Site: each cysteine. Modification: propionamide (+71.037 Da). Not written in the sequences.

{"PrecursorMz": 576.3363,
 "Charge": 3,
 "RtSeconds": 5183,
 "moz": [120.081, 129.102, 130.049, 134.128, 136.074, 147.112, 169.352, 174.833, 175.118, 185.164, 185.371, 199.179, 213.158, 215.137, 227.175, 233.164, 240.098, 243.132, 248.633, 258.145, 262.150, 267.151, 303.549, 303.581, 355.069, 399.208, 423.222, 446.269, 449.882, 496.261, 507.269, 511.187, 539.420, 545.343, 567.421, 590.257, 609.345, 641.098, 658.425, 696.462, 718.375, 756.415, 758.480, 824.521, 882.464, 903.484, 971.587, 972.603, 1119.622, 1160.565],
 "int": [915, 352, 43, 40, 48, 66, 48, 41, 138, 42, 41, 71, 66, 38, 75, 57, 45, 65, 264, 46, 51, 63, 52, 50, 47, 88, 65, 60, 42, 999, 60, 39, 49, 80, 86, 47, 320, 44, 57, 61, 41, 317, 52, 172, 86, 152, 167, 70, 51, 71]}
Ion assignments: 175.12 = y1 +R, 262.15 = y2 +S, 399.21 = y3 +H, 496.26 = y4 +P, 248.63 = y4^2+, 609.35 = y5 +L, 756.42 = y6 +F, 903.48 = y7 +F, 567.42 = b5, 696.46 = b6 +E, 824.52 = b7 +Q, 971.59 = b8 +F, 507.27 = y8-H2O^2+, 185.16 = int VL-CO, 199.18 = int LL-CO, 213.16 = int VL, 215.14 = int LE-CO, 227.18 = int LL, 243.13 = int LE, 120.08 = immonium F
Matches:
1. KVLLLEQFFLPHSR, almost certain, 99%
Monoisotopic mass: 1725.9930 Da; Precursor error: -3.4 ppm; Share of listed intensity explained: 69%; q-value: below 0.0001; From protein: Peroxisomal sarcosine oxidase (PIPOX, Q29RU9); Residues: 32-45; Observed mass: 1725.987 Da; Order taken from the database: K1-L5

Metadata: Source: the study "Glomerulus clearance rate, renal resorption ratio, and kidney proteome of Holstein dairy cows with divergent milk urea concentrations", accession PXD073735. Origin (species): Bos taurus. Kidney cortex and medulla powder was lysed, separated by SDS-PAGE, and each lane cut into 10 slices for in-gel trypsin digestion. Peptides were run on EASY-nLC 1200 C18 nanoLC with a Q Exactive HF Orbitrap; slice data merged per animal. The sample: strain: German Holstein; material: kidney cortex and medulla; medium: total mixed ration, 15% crude protein. Proteins were cut into peptides with trypsin. Measurements were performed with Q Exactive HF as the instrument.